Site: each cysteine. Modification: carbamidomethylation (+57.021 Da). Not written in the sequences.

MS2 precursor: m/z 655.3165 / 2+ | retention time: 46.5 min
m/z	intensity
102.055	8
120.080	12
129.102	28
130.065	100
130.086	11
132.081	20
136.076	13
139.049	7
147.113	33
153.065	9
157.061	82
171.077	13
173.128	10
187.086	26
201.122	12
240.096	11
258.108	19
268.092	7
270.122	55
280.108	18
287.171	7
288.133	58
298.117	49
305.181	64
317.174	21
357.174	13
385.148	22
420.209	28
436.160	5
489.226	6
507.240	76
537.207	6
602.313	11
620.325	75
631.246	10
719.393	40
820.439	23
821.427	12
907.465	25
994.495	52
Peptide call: EWSSTVLSDGTK
Confidence: confident, 99%
Elemental formula: C56H88N14O22 | Intensity explained: 58% | Bonds covered: 9 of 11 | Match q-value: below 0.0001 | Precursor neutral mass: 1308.618 Da | Order taken from the database: E1-W2, G10-T11
Identified fragments:
147.113  y1
305.181  y3
420.209  y4
507.240  y5
620.325  y6
719.393  y7
820.439  y8
907.465  y9
994.495  y10
129.102  y1-H2O
130.086  y1-NH3
287.171  y3-H2O
489.226  y5-H2O
602.313  y6-H2O
298.117  b2-H2O
385.148  b3-H2O
102.055  a1
288.133  a2
173.128  internal-TV-CO
201.122  internal-TV

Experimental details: Proteins were digested with trypsin. The peptides were measured on Q Exactive.